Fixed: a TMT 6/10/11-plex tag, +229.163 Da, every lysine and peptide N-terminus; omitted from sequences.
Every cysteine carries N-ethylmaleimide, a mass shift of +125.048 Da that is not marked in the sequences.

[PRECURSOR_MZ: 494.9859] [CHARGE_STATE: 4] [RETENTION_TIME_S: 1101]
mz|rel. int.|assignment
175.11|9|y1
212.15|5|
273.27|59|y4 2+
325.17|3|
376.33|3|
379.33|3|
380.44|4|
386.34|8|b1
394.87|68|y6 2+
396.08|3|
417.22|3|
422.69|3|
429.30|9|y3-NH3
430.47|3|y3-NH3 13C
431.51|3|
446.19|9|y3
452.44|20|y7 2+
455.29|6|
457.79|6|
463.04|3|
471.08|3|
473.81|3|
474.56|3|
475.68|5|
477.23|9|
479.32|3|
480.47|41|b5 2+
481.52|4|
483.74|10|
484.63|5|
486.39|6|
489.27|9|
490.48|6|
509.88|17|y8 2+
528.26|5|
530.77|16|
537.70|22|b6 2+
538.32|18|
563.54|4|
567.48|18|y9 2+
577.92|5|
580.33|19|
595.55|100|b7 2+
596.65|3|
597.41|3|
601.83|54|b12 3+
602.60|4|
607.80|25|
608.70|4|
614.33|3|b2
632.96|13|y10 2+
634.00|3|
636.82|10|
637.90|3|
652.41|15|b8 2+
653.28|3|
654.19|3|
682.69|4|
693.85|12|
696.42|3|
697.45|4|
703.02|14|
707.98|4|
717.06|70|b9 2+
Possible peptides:
1. RCVMDDDNEVRDR (99%)
Molecular formula: C75[13C]4H130N25[15N]O29S2; Calculated monoisotopic mass: 1975.9043 Da; Matched intensity: 66%; Backbone bonds with an ion: 11 of 12; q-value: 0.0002; Precursor neutral mass: 1975.914 Da

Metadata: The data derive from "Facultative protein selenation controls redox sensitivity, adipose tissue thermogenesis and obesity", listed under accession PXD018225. Organism of origin: Mus musculus. Protein digestion was performed with trypsin. Spectra were recorded on LTQ Orbitrap Velos using CID fragmentation. Expect fragment mass errors of up to 0.5 m/z.